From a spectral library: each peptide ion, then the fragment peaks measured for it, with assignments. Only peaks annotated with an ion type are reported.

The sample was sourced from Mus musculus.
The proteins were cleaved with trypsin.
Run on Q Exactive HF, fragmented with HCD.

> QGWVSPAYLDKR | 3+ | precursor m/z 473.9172
303.2135 [999] = y2
136.0755 [760] = Y immonium
431.7425 [580] = y7^2+
159.0914 [558] = W immonium
694.3888 [557] = y5
175.1186 [457] = y1
187.1072 [417] = int(VS)
765.4255 [407] = y6
862.4755 [324] = y7
531.3249 [311] = y4
418.2399 [212] = y3
141.1020 [198] = int(PA-CO)
169.0969 [177] = int(PA)
949.5102 [174] = y8
355.1378 [172] = b3-NH3
708.3444 [158] = b7-H2O
168.0766 [145] = b2-H2O
347.6956 [142] = y5^2+
540.2543 [139] = b5-H2O
157.0966 [128] = int(SP-CO)
185.0909 [118] = int(SP)
453.2229 [109] = b4-H2O
560.2703 [104] = int(PAYLD)
256.1288 [95] = int(SPA)
354.1543 [92] = b3-H2O
101.0709 [88] = a1
383.2140 [88] = y6^2+
169.0604 [88] = b2-NH3
Estimated confidence: near certain, 99%

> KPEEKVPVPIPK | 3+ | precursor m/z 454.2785
244.1654 [999] = y2
129.1024 [558] = y1-H2O
650.4235 [250] = y6
147.1126 [201] = y1
226.1550 [192] = b2
612.3364 [134] = b5
130.0862 [93] = y1-NH3
325.7150 [93] = y6^2+
711.3986 [88] = b6
693.3918 [86] = b6-H2O
484.2414 [84] = b4
Estimated confidence: near certain, 99%

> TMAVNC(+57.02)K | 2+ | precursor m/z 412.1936
84.0813 [999] = K-NH3 immonium
205.1004 [945] = a2
129.1024 [855] = y1-H2O
591.2930 [459] = y5
147.1125 [253] = y1
421.1858 [253] = y3
74.0609 [248] = a1
233.0951 [246] = b2
307.1426 [243] = y2
130.0860 [162] = y1-NH3
72.0813 [154] = V immonium
520.2544 [131] = y4
104.0531 [123] = M immonium
404.1599 [89] = y3-NH3
285.1557 [88] = int(AVN)
Estimated confidence: near certain, 99%

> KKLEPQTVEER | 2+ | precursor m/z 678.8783
615.3099 [999] = y5-H2O
858.4317 [494] = y7
1100.5580 [318] = y9
987.4724 [154] = y8
175.1190 [113] = y1
304.1610 [103] = y2
257.1977 [88] = b2
614.8287 [85] = y10^2+
499.3254 [83] = b4
670.3641 [61] = precursor-NH3^2+
370.2808 [45] = b3
101.1078 [36] = a1
481.3124 [35] = b4-H2O
352.2695 [35] = b3-H2O
240.1707 [29] = b2-NH3
371.2274 [25] = int(KLE)
429.7191 [24] = y7^2+
1053.5939 [23] = b9
969.4674 [21] = y8-H2O
761.3842 [19] = y6
532.2686 [19] = y4
633.3185 [17] = y5
242.1881 [17] = int(KL)
353.2167 [15] = int(KLE-H2O)
Estimated confidence: near certain, 99%